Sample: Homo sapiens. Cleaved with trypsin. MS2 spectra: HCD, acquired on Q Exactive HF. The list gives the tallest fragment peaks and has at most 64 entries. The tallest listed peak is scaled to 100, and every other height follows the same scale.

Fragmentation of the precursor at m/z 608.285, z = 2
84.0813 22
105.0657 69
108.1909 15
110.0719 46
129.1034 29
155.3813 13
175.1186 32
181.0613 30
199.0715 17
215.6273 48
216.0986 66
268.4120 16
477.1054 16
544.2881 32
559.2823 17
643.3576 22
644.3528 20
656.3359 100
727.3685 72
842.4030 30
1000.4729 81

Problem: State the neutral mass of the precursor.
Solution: In daltons, 1214.555, from (m/z − 1.00728) × 2.

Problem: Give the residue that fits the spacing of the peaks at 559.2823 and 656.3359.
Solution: Subtraction gives 97.0536, which matches the residue mass of proline (P) (97.0528).

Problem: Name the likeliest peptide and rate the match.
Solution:
- SQSADAPGPTER (confidence 99%)

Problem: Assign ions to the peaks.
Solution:
175.1186  y1
199.0715  b2-NH3
216.0986  b2
559.2823  y5
656.3359  y6
727.3685  y7
842.4030  y8
1000.4729  y10

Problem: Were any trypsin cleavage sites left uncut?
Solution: No missed sites.